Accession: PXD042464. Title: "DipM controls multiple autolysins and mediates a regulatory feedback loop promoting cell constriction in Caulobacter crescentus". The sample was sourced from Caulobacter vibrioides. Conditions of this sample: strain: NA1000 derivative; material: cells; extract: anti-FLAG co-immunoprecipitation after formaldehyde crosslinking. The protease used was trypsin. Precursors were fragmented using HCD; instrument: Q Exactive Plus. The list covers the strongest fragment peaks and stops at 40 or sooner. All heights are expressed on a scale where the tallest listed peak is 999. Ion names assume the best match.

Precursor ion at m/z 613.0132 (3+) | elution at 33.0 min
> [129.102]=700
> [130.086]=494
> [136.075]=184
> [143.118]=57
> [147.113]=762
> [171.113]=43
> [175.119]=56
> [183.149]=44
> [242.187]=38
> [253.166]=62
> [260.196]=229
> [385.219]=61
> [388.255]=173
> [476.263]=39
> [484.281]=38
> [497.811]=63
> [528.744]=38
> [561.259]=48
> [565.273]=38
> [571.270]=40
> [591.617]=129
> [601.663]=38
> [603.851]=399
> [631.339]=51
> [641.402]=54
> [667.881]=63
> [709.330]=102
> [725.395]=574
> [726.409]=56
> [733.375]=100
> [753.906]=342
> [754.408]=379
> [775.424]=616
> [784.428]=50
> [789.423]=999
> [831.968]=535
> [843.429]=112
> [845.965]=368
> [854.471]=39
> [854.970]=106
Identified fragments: b14++ = 789.42, y1 = 147.11, y1-H2O = 129.10, y14-H2O++ = 775.42, b12++ = 725.40, y1-NH3 = 130.09, b10++ = 603.85, b13++ iso1 = 754.41, b15++ = 845.97, b13++ = 753.91, y2 = 260.20, y4 = 388.26, b11++ = 667.88, b8++ = 497.81, b2-NH3 = 253.17, b3 = 385.22, y6 = 631.34, y14++ = 784.43, y2-H2O = 242.19
Match: LRDVLQLRPDQDGALK [very high]
Modifications: none
Formula: C79H137N25O25
Precursor error: -2.2 ppm
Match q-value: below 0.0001
Protein's organism: Caulobacter vibrioides
Precursor neutral mass: 1836.018 Da
Order not fixed by the main ion series: L1-R2, V4-R8, P9-D10